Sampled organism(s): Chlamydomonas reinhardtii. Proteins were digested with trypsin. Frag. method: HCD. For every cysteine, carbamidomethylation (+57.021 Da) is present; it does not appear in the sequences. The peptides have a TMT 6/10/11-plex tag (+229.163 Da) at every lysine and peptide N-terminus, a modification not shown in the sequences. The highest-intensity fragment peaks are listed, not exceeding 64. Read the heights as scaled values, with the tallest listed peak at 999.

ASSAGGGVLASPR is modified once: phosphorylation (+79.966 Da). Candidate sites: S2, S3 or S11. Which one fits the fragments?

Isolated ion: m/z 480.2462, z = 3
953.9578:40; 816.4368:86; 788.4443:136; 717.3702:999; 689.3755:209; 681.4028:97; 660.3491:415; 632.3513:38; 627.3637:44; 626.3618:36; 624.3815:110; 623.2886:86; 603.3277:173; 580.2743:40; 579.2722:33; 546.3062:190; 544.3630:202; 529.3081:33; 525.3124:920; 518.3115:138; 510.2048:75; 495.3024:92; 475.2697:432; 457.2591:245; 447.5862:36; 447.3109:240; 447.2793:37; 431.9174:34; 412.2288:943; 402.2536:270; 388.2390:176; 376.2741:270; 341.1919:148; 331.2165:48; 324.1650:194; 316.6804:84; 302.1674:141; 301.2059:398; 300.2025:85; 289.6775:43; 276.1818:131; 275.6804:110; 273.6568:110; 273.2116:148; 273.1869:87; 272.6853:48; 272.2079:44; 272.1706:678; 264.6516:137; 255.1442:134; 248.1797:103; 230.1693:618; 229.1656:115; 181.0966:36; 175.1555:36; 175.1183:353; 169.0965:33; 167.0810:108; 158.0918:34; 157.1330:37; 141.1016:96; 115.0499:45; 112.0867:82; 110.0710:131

Supporting ion data: b3 at 475.2697, b6 at 660.3491 and b7 at 717.3702. Fit: S11, not S3. Supporting ion data: b3 at 475.2697, b6 at 660.3491 and b7 at 717.3702. Fit: S11, not S2. The modified residue is S11: ASSAGGGVLAS(ph)PR.

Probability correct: 0.99
Fragment assignments: 175.1183 (y1 +R), 272.1706 (y2 +P), 510.2048 (y4 +AS(ph)), 623.2886 (y5 +L), 301.2059 (b1 +A), 388.2390 (b2 +S), 475.2697 (b3 +S), 546.3062 (b4 +A), 603.3277 (b5 +G), 660.3491 (b6 +G), 717.3702 (b7 +G), 816.4368 (b8 +V), 158.0918 (y1-NH3), 255.1442 (y2-NH3), 341.1919 (y3-H3PO4), 412.2288 (y4-H3PO4), 525.3124 (y5-H3PO4), 624.3815 (y6-H3PO4), 681.4028 (y7-H3PO4), 457.2591 (b3-H2O), 273.2116 (a1), 447.2793 (a3), 518.3115 (a4), 632.3513 (a6), 689.3755 (a7), 788.4443 (a8), 447.5862 (p-H3PO4^3), 115.0499 (internal GG), 112.0867 (imm. R-NH3), 230.1693 (tag ion)